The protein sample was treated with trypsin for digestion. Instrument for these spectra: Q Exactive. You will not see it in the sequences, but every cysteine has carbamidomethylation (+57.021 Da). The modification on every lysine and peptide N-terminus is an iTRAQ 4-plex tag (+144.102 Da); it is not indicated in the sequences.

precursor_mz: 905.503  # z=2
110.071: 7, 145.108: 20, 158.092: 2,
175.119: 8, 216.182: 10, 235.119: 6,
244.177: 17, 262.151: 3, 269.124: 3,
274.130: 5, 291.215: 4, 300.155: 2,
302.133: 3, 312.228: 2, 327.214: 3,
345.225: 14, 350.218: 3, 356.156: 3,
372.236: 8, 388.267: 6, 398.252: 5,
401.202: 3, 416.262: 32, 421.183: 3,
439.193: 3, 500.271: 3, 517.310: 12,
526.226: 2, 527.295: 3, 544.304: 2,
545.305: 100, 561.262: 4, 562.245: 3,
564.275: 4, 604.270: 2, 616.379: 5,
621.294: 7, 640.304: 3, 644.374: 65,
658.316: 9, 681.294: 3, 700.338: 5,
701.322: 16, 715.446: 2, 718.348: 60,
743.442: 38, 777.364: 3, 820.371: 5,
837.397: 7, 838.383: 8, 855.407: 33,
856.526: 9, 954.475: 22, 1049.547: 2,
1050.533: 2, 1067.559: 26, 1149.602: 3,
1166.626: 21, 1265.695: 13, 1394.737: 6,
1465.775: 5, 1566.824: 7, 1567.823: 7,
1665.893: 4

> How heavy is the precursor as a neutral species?
Result 1808.991 Da; calc: (m/z − 1.00728) × 2.

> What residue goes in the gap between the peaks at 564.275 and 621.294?
The two peaks differ by 57.019; this matches glycine (G), residue mass 57.021.

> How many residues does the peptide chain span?
17 residues in total.

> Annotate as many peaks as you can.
[(175.119, "y1 +R"), (262.151, "y2 +S"), (564.275, "y6"), (621.294, "y7 +G"), (718.348, "y8 +P"), (855.407, "y9 +H"), (954.475, "y10 +V"), (1067.559, "y11 +L"), (1166.626, "y12 +V"), (1265.695, "y13 +V"), (1394.737, "y14 +E"), (1465.775, "y15 +A"), (1566.824, "y16 +T"), (244.177, "b1 +V"), (345.225, "b2 +T"), (416.262, "b3 +A"), (545.305, "b4 +E"), (644.374, "b5 +V"), (743.442, "b6 +V"), (856.526, "b7 +L"), (158.092, "y1-NH3"), (604.270, "y7-NH3"), (700.338, "y8-H2O"), (701.322, "y8-NH3"), (837.397, "y9-H2O"), (838.383, "y9-NH3"), (1049.547, "y11-H2O"), (1050.533, "y11-NH3"), (1149.602, "y12-NH3"), (327.214, "b2-H2O"), (398.252, "b3-H2O"), (527.295, "b4-H2O"), (216.182, "a1"), (388.267, "a3"), (517.310, "a4"), (616.379, "a5"), (715.446, "a6"), (235.119, "internal HP"), (269.124, "internal PGGG"), (300.155, "internal AEV"), (302.133, "internal TAE"), (312.228, "internal VVL"), (350.218, "internal LVH"), (356.156, "internal PGGGS"), (401.202, "internal TAEV"), (110.071, "H immonium"), (145.108, "tag ion"), (1567.823, "y16 isotope")]

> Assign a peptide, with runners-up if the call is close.
VTAEVVLVHPGGGSTSR (confident, 99%)

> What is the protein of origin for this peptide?
Dolichyl-diphosphooligosaccharide--protein glycosyltransferase subunit 1 (Rpn1, Q91YQ5), residues 50 to 66.